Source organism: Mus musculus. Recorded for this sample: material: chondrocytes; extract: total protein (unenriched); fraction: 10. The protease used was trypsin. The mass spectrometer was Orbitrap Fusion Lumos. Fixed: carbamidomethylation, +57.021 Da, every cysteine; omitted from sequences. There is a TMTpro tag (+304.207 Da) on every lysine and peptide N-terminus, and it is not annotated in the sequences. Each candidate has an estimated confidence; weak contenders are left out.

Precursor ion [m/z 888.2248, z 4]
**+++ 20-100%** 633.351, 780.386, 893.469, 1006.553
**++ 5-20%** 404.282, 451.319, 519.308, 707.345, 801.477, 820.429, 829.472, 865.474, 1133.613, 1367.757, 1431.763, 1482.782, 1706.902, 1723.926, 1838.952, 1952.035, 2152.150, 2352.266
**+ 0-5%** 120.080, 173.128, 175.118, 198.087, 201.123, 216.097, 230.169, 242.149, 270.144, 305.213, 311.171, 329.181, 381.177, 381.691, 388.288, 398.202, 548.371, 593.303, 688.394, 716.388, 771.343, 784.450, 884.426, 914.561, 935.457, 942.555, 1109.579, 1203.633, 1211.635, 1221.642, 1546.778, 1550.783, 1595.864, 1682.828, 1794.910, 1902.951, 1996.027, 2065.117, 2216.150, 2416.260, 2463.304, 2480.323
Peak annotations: 175.12 [y1], 771.34 [y6], 884.43 [y7], 1431.76 [y9], 716.39 [y9^2+], 1546.78 [y10], 1902.95 [y13], 2216.15 [y16], 2416.26 [y18], 404.28 [b1], 519.31 [b2], 633.35 [b3], 780.39 [b4], 893.47 [b5], 1006.55 [b6], 1221.64 [b8], 593.30 [y5-64], 707.35 [y6-64], 820.43 [y7-64], 935.46 [y8-64], 1367.76 [y9-64], 1482.78 [y10-64], 1595.86 [y11-64], 1723.93 [y12-64], 1838.95 [y13-64], 1952.04 [y14-64], 2065.12 [y15-64], 2152.15 [y16-64], 2352.27 [y18-64], 2480.32 [y19-64], 829.47 [b5-64], 942.56 [b6-64], 1203.63 [b8-18], 865.47 [a5], 173.13 [internal SI-28], 198.09 [internal QS-18], 201.12 [internal SI], 216.10 [internal QS], 242.15 [internal IQ], 311.17 [internal IQS-18], 329.18 [internal IQS], 120.08 [F immonium], 305.21 [cleaved tag]
Sequence: VDNM(+15.99)IIQSISLLDQLDKDINTFSM(+15.99)R
Probability: 99%
Modifications: oxidation on M4 and oxidation on M24; Molecular formula: C141[13C]14H259N35[15N]4O50S2; Monoisotopic mass: 3548.8716 Da; Error: -0.4 ppm; From protein: Nucleolar protein 56 (Nop56, Q9D6Z1); Location: 164-188; Species: Mus musculus; Residues the ladder does not order: S10-L12, D13-L15, K17-D18, N20-M24